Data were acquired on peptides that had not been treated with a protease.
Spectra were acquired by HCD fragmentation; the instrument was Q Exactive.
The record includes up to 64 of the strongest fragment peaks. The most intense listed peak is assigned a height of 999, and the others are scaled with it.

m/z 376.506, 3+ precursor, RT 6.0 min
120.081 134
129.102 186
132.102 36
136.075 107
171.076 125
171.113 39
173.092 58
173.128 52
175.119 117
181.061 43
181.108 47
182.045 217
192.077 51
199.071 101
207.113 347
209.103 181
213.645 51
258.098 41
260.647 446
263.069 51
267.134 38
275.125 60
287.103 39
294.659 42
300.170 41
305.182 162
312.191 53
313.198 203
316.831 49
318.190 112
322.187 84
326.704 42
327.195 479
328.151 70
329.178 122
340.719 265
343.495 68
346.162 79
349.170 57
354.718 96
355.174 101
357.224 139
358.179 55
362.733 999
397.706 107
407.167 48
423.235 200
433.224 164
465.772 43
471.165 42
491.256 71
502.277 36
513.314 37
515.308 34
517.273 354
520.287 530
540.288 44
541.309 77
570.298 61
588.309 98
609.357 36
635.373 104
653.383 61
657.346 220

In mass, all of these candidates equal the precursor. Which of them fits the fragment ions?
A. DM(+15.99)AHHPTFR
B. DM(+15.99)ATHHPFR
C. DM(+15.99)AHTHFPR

Answer: A (DM(+15.99)AHHPTFR).

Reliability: confident, 99%
Assigned peaks:
m/z 520.287: y4
m/z 260.647: y4 2+
m/z 657.346: y5
m/z 423.235: y3
m/z 433.224: y7 2+
m/z 120.081: imm. F
m/z 329.178: y5 2+
m/z 175.119: y1
m/z 397.706: y6 2+
m/z 355.174: precursor-CH4SO 3+
m/z 199.071: b2-CH4SO
m/z 322.187: y2
m/z 346.162: int AHH
m/z 263.069: b2
m/z 407.167: b4-CH4SO
m/z 471.165: b4
m/z 502.277: y4-H2O